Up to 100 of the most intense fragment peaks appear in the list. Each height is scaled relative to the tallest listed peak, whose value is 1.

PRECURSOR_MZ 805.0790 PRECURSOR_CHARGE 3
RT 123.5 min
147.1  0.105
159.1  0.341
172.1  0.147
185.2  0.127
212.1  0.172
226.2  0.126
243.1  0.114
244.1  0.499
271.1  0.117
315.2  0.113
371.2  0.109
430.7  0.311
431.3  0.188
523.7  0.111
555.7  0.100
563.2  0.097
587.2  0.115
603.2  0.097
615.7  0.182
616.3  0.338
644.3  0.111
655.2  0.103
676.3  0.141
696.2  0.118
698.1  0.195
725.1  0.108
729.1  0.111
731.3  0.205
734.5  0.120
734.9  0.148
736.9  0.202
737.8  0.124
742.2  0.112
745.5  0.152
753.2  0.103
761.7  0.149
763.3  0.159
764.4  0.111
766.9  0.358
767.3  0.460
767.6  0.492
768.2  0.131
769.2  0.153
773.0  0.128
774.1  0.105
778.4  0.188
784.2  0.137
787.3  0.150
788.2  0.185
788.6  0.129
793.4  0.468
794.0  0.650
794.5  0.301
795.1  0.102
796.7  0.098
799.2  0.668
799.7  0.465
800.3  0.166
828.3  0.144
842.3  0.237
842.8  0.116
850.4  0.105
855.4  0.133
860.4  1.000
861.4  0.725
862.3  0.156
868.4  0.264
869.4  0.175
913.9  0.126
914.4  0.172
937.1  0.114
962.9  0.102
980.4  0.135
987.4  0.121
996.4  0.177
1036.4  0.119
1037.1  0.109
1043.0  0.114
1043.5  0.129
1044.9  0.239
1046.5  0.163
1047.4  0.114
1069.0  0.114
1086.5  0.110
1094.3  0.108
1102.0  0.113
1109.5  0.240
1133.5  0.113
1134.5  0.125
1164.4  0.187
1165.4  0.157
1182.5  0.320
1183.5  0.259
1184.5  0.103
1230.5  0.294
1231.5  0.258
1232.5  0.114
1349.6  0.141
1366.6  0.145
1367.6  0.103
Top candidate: NPNNM[Oxidation]QILYTVLQHSSELAPK - 99%
Share of listed intensity explained: 24%
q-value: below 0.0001
Protein match: Integrator complex subunit 1 (Ints1, Q6P4S8)
Residues: 457-477
Species: Mus musculus
Precursor neutral mass: 2412.215 Da
Residues whose order the peaks leave open: Q6-I7, S16-L18
Peak assignments:
- 147.1: y1
- 212.1: b2
- 244.1: y2
- 315.2: y3
- 587.2: b5
- 603.2: b10^2
- 644.3: y6
- 655.2: y12^2
- 731.3: y7
- 736.9: y13^2
- 767.3: y20^3
- 793.4: y14^2
- 799.2: prec-H2O^3
- 828.3: b7
- 850.4: y8-H2O or y15^2
- 868.4: y8
- 869.4: y8 iso1
- 913.9: y16^2
- 987.4: y17^2
- 996.4: y9
- 1086.5: b9-H2O
- 1109.5: y10

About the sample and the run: Source species: Mus musculus. Digestion was done with trypsin. Recorded with HCD fragmentation (instrument: Orbitrap Fusion Lumos). Fragment tolerance: 0.5 m/z.